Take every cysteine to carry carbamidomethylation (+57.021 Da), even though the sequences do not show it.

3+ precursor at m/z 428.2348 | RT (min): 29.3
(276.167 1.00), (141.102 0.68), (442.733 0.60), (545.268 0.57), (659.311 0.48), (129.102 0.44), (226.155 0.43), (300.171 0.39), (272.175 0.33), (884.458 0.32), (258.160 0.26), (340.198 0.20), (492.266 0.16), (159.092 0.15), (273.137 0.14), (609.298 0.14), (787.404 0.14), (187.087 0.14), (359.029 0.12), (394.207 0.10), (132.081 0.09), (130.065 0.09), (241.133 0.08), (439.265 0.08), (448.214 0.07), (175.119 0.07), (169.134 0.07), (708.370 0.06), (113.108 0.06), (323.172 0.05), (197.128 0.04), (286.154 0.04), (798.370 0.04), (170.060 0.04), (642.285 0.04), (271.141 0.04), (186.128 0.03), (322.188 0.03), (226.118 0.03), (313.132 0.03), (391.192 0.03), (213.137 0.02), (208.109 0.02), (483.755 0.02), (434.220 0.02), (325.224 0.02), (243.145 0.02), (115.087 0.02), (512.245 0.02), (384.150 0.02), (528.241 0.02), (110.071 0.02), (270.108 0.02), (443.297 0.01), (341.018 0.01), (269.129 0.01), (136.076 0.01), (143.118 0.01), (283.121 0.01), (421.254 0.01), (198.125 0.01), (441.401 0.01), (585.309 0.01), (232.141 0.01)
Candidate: IWVPKNPGDTR
Posterior probability: 99%
Modifications: none
Elemental formula: C58H91N17O16
Theoretical neutral mass: 1281.6830 Da
Precursor error: -0.3 ppm
Taxon: Frankia alni
Order taken from the database: none
Annotation:
m/z 175.119: y(1)
m/z 276.167: y(2)
m/z 391.192: y(3)
m/z 448.214: y(4)
m/z 545.268: y(5)
m/z 273.137: y(5)++
m/z 659.311: y(6)
m/z 787.404: y(7)
m/z 394.207: y(7)++
m/z 884.458: y(8)
m/z 442.733: y(8)++
m/z 492.266: y(9)++
m/z 585.309: y(10)++
m/z 300.171: b(2)
m/z 528.241: y(5)-NH3
m/z 642.285: y(6)-NH3
m/z 434.220: y(8)-NH3++
m/z 483.755: y(9)-NH3++
m/z 272.175: a(2)
m/z 169.134: internal-VP-CO
m/z 197.128: internal-VP
m/z 226.155: internal-PK
m/z 243.145: internal-KN
m/z 258.160: internal-WV-CO
m/z 270.108: internal-PGD
m/z 286.154: internal-WV
m/z 325.224: internal-VPK
m/z 340.198: internal-PKN
m/z 384.150: internal-NPGD
m/z 439.265: internal-VPKN
m/z 609.298: internal-PKNPGD
m/z 159.092: immonium W

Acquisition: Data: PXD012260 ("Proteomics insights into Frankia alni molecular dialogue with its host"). Sample organism: Frankia alni ACN14a. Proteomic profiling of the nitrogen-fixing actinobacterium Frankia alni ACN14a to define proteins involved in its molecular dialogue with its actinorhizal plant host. Recorded for this sample: strain: ACN14a. The digest was prepared with trypsin. Data acquired on Q Exactive.